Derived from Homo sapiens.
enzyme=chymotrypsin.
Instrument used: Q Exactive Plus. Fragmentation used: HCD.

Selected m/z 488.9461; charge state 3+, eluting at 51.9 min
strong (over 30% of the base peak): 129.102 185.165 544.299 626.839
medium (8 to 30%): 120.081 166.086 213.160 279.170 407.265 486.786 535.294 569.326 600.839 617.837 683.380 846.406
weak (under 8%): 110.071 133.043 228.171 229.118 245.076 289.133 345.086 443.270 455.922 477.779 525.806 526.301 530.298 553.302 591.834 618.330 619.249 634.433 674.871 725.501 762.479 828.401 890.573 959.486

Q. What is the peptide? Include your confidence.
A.
  VIDSC(cam)KQKVKLF - 99%

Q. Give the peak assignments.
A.
- 120.08: F immonium
- 133.04: C(cam) immonium
- 166.09: y_1
- 185.17: a_2
- 213.16: b_2
- 228.17: internal-KV
- 229.12: internal-ID
- 279.17: y_2
- 289.13: internal-C(cam)K
- 407.27: y_3
- 455.92: y_11 3+
- 525.81: y_8 2+
- 569.33: y_9 2+
- 617.84: y_10-H2O 2+
- 618.33: y_10-NH3 2+
- 626.84: y_10 2+
- 634.43: y_5
- 674.87: y_11-NH3 2+
- 683.38: y_11 2+
- 762.48: y_6
- 890.57: y_7